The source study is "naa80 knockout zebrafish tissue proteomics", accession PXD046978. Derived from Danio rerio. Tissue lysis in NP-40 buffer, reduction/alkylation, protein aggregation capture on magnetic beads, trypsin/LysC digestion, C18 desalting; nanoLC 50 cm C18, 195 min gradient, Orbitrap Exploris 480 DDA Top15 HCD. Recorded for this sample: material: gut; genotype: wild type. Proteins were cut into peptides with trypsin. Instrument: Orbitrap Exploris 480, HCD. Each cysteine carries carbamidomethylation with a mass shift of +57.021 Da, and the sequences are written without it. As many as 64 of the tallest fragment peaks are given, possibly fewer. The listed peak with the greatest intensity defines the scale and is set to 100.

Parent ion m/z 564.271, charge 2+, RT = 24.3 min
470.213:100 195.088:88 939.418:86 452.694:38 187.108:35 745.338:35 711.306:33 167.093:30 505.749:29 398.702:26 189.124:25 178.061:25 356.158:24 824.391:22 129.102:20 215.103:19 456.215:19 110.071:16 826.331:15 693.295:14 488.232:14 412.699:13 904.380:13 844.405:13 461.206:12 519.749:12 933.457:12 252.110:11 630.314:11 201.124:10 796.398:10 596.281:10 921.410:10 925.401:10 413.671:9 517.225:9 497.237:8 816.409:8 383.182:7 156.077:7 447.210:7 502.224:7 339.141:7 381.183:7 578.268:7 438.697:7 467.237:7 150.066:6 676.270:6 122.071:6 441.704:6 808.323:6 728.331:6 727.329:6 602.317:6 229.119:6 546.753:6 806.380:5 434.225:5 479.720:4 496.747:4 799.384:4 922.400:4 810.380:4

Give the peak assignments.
{"y2 +VA": 189.124, "y9": 933.457, "b2 +GH": 195.088, "b3 +G": 252.110, "b4 +S": 339.141, "b5 +K": 467.237, "b6 +E": 596.281, "b7 +D": 711.306, "b7++": 356.158, "b8 +I": 824.391, "b8++": 412.699, "b9 +D": 939.418, "b9++": 470.213, "b10++ +V": 519.749, "b6-H2O": 578.268, "b7-H2O": 693.295, "b8-H2O": 806.380, "b9-H2O": 921.410, "b9-NH3": 922.400, "b9-H2O++": 461.206, "a2": 167.093, "a8": 796.398, "DV-CO internal": 187.108, "DI-CO internal": 201.124, "DV internal": 215.103, "DI internal": 229.119, "H immonium": 110.071}

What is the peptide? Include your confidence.
GHGSKEDIDVA
Est. probability: 99%

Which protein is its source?
Hydroxyacyl-coenzyme A dehydrogenase, mitochondrial (hadh, Q6DI22), residues 232 to 242.

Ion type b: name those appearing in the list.
b2, b3, b4, b5, b6, b7, b8, b9 and b10.

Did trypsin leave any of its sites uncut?
1 skipped, after K5.